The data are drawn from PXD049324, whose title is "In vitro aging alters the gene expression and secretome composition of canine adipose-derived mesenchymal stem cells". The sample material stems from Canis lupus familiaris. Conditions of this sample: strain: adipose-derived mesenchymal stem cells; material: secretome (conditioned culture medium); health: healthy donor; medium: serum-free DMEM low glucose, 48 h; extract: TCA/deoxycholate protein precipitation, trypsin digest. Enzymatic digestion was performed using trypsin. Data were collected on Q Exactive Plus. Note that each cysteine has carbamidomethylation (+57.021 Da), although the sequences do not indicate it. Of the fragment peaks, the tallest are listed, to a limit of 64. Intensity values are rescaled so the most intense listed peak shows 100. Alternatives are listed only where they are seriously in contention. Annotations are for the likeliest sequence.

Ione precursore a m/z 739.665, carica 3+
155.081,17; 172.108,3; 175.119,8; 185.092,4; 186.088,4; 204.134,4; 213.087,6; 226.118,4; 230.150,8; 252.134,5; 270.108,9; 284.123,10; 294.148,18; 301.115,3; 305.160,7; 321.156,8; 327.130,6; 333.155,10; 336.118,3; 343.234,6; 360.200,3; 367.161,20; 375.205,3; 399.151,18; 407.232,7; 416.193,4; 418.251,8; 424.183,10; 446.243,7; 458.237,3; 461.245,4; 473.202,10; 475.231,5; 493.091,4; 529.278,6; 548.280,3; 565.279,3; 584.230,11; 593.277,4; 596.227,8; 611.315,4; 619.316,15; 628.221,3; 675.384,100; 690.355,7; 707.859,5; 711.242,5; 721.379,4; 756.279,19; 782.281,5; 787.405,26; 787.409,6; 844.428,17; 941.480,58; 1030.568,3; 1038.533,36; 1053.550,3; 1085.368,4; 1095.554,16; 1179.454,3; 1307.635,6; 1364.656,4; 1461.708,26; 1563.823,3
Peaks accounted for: y1 +R (175.119); y3 +GQ (360.200); y4 +T (461.245); y6 +GT (619.316); y7 +A (690.355); y8 +P (787.405); y9 +G (844.428); y10 +P (941.480); y11 +P (1038.533); y12 +G (1095.554); y12 2+ (548.280); y14 +PD (1307.635); y15 +G (1364.656); y16 +P (1461.708); b3 +GDP (270.108); b4 +G (327.130); b7 +EDG (628.221); b8 +Q (756.279); b13 (1179.454); int(PG) (155.081); int(DP-CO) (185.092); int(GQ) (186.088); int(DP) (213.087); int(QP) (226.118); int(PGP) (252.134); int(PGE) (284.123); int(DGQ) (301.115); int(PGPD) (367.161); int(DPGE) (399.151); int(PGPDG) (424.183); int(PGEDGQ) (584.230)
Proposed peptide: GDPGEDGQPGPDGPPGPAGTTGQR
Chance of being right: 0.98
Mods: none | Formula: C90H137N29O37 | Monoisotopic mass: 2215.9730 Da | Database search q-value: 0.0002 | From protein: Collagen type V alpha 2 chain (COL5A2, A0A8C0N620) | Protein's organism: Canis lupus | Residues the ladder does not order: G1-P3, E5-G7, P11-D12, G19-T20, G22-Q23